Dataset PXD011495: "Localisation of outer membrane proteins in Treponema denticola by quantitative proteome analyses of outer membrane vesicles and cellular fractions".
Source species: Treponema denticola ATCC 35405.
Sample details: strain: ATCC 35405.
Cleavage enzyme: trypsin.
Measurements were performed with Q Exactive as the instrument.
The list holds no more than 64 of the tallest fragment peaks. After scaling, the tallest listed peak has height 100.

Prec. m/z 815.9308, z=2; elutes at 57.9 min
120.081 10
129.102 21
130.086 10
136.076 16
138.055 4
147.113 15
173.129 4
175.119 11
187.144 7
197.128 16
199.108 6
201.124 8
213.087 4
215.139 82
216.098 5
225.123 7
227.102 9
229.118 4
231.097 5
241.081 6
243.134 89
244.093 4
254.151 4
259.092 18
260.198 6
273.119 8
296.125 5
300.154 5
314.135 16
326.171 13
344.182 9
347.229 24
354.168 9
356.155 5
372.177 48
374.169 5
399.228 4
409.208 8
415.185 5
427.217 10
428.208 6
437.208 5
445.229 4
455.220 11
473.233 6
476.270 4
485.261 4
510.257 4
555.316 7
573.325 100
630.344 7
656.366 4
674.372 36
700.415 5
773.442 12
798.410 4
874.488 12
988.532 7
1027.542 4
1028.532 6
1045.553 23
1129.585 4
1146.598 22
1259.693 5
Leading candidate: LEELTGNTVTPESLK - 99%
Mods: none
Chemical formula: C70H119N17O27
Theoretical neutral mass: 1629.8461 Da
Explained intensity: 81%
Protein match: (R)-2-hydroxyglutaryl-CoA dehydratase, beta subunit, putative (TDE_0389, Q73QQ4)
Residues: 176-190
Identified fragments: y1-H2O (129.102), y1-NH3 (130.086), y1 (147.113), int(TV-CO) (173.129), int(TP) (199.108), int(TV) (201.124), a2 (215.139), int(NT) (216.098), b2-H2O (225.123), int(PE) (227.102), int(EE-CO) (231.097), int(EE-H2O) (241.081), b2 (243.134), int(EE) (259.092), y2 (260.198), int(TGN) (273.119), int(PES-H2O) (296.125), int(PES) (314.135), a3 (344.182), y3 (347.229), b3-H2O (354.168), b3 (372.177), int(TGNT) (374.169), int(TPES) (415.185), int(VTPE) (427.217), y4 (476.270), b4 (485.261), y5-H2O (555.316), y5 (573.325), y12++ (630.344), y6-H2O (656.366), y6 (674.372), y7 (773.442), y8 (874.488), y9 (988.532), y10-H2O (1027.542), y10-NH3 (1028.532), y10 (1045.553), y11 (1146.598), y12 (1259.693)